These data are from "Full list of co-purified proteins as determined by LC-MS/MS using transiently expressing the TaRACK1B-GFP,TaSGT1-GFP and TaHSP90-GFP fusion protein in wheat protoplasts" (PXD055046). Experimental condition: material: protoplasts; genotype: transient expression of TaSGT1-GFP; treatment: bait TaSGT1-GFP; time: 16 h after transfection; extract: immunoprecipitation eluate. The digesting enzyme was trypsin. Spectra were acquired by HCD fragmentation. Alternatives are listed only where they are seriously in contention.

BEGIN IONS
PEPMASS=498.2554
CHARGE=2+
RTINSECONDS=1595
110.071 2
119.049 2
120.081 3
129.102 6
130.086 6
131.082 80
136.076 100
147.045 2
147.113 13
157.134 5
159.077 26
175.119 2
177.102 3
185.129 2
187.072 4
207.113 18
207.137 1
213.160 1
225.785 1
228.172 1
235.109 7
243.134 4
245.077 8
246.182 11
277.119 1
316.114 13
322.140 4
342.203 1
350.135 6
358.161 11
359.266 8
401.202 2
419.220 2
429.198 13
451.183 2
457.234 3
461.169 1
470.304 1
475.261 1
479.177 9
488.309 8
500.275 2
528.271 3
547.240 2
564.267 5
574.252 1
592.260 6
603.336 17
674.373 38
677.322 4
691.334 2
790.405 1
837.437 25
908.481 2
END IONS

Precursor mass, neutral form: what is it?
994.496 Da, which is the difference m/z − 1.00728 multiplied by 2.

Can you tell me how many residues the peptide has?
It contains 9 residues.

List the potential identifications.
{"SAYADELVK": 0.99}

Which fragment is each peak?
ion	m/z
y1+	147.113
y2+	246.182
y3+	359.266
y4+	488.309
y5+	603.336
y6+	674.373
y7+	837.437
y7++	419.220
y8+	908.481
b2+	159.077
b3+	322.140
y1-H2O+	129.102
y1-NH3+	130.086
y2-H2O+	228.172
a2+	131.082
internal-AD	187.072
internal-AY-CO	207.113
internal-LV	213.160
internal-AY	235.109
internal-EL	243.134
internal-DE	245.077
internal-ADE	316.114
internal-ELV	342.203
internal-YAD	350.135
internal-DEL	358.161
internal-ADEL	429.198
internal-DELV	457.234
internal-YADE	479.177
imm. Y	136.076

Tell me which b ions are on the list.
b2 and b3.